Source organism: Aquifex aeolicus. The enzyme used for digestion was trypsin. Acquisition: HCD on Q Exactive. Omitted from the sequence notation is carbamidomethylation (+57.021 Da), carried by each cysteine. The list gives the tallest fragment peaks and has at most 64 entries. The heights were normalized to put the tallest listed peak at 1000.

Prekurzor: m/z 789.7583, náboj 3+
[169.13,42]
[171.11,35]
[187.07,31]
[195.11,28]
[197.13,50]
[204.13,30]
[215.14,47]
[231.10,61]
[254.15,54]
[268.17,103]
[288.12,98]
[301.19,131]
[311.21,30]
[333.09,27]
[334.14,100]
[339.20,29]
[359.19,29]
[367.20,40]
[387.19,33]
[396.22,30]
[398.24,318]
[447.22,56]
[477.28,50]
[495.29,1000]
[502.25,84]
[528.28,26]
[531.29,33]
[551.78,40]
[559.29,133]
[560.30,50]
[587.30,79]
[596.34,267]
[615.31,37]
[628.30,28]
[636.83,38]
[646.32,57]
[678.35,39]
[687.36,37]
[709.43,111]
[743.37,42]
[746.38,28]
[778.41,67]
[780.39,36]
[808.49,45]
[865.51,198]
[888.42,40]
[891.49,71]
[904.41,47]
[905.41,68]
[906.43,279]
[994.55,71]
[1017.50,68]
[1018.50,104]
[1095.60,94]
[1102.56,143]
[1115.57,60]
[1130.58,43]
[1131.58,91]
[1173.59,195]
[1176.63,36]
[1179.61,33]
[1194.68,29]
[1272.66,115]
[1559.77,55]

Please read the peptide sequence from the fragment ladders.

Precursor at m/z 789.7583 and 3+, hence neutral mass 2366.253 Da.

With water plus a proton (19.018) as the starting point, the y ladder from the C-terminus reads:
y2 204.13: +185.11 = tentatively G + K, order unknown
y3 301.19: +97.06 = P
y4 398.24: +97.05 = P
y5 495.29: +97.05 = P
y6 596.34: +101.05 = T
y7 709.43: +113.09 = L/I
y8 808.49: +99.06 = V
y9 865.51: +57.02 = G
y10 994.55: +129.04 = E
y11 1095.60: +101.05 = T
y12 1194.68: +99.08 = V
Beyond the last y ion, up to the whole peptide (MH+): 1172.58 = an unresolved gap

b series, reading in from the N-terminus, initial value a proton (1.007):
b2 171.11: +170.10 = tentatively A + V, or G + L/I, order unknown
b3 268.17: +97.06 = P
b4 339.20: +71.03 = A
b5 396.22: +57.02 = G
b6 559.29: +163.07 = Y
b7 646.32: +87.03 = S
b8 743.37: +97.05 = P
b9 906.43: +163.06 = Y
b11 1102.56: +196.13 = tentatively P + V, order unknown
b12 1173.59: +71.03 = A
b13 1272.66: +99.07 = V
b? 1559.77: +287.11 = tentatively T + W, order unknown

Reading, N- to C-terminus: [gap 170.10]PAGYSPY[gap 196.13]AVTEGVLTPPP[gap 185.11] (unresolved stretches are given as masses). Any L could be I.

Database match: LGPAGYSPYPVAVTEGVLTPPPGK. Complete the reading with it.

170.10 Da is LG, whose residues add up to 170.106.
196.13 Da is PV, whose residues add up to 196.121.
185.11 Da is GK, whose residues add up to 185.116.
Total: 2366.252 Da calculated, 2366.253 Da from the precursor.

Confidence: 99%
Peak identities: 169.13 internal PV-CO, 171.11 b2, 187.07 internal EG, 195.11 internal PP, 197.13 internal PV, 204.13 y2, 215.14 internal LT, 231.10 internal TE, 268.17 b3, 288.12 internal TEG, 301.19 y3, 311.21 a4, 339.20 b4, 387.19 internal VTEG, 396.22 b5, 398.24 y4, 495.29 y5, 528.28 internal PYPVA, 531.29 a6, 559.29 b6, 596.34 y6, 646.32 b7, 709.43 y7, 743.37 b8, 808.49 y8, 865.51 y9, 888.42 b9-H2O, 906.43 b9, 994.55 y10, 1095.60 y11, 1102.56 b11, 1173.59 b12, 1194.68 y12, 1272.66 b13, 1559.77 b16